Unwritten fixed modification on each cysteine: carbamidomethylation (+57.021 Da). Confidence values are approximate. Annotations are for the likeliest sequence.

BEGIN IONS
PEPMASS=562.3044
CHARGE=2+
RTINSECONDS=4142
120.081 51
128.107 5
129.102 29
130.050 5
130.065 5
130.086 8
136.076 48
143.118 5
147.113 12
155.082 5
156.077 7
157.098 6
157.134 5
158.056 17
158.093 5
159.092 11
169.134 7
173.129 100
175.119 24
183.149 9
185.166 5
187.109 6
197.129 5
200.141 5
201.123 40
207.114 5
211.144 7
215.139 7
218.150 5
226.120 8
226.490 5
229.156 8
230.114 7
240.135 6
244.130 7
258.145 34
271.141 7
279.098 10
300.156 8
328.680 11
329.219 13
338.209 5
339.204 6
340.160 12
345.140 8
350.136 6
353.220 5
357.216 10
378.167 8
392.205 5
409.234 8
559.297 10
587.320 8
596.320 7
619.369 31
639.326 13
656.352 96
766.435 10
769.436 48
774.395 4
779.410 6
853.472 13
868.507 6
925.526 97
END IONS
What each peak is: imm F at 120.081, b1 at 158.056, y1-NH3 at 158.093, y1 at 175.119, b2 at 271.141, b3-H2O at 340.160, y3-NH3 at 392.205, y3 at 409.234, y5 at 619.369, y6 at 766.435, y7 at 853.472
Proposed peptide: (carb)-NLSFPLPHR (likely)
Measured neutral mass: 1122.594 Da

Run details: Species sampled: Sporothrix sp. The digesting enzyme was trypsin. Tandem mass spectra were obtained on Orbitrap Exploris 480 by means of HCD fragmentation.